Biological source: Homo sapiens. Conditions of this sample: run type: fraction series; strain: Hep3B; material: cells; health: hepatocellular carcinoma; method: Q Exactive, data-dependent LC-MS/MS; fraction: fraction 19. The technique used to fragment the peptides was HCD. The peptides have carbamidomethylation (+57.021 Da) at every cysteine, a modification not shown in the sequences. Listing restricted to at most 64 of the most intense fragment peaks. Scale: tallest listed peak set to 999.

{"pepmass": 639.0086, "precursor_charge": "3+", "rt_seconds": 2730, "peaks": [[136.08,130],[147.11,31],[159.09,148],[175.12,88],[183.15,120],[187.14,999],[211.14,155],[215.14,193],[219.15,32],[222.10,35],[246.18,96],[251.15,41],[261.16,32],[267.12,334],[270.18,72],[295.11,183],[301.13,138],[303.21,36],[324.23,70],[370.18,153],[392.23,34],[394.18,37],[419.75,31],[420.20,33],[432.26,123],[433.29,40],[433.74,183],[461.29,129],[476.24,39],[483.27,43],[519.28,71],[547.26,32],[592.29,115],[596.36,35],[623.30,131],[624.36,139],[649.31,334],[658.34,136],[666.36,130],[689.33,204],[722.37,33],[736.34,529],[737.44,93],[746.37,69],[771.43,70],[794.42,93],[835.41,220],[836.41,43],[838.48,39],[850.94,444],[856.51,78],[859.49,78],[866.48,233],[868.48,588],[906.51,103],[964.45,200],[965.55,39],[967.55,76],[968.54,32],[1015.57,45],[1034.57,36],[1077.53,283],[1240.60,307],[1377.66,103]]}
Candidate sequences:
#1 TLPLLHYLEVSGCGSLR (99%)
Modified residues: only the fixed ones; Chemical formula: C85H139N23O25S; Error: +0.3 ppm; Protein match: Leucine-rich repeat-containing protein 47 (LRRC47, Q8N1G4); Position in protein: 48-64; Order not shown by the fragments: T1-L2, P3-L5, G14-L16
Peak assignments:
187.14	a2
736.34	y7
850.94	y15^2
649.31	y6
1240.60	y11
1077.53	y10
835.41	y8
689.33	y12^2
964.45	y9
215.14	b2
211.14	internal-LP
301.13	internal-HY
136.08	immonium Y
461.29	internal-PLLH
432.26	y4
183.15	internal-LP-CO
592.29	y5
1377.66	y12
175.12	y1
324.23	internal-LPL
251.15	internal-LH
838.48	b7
419.75	b7^2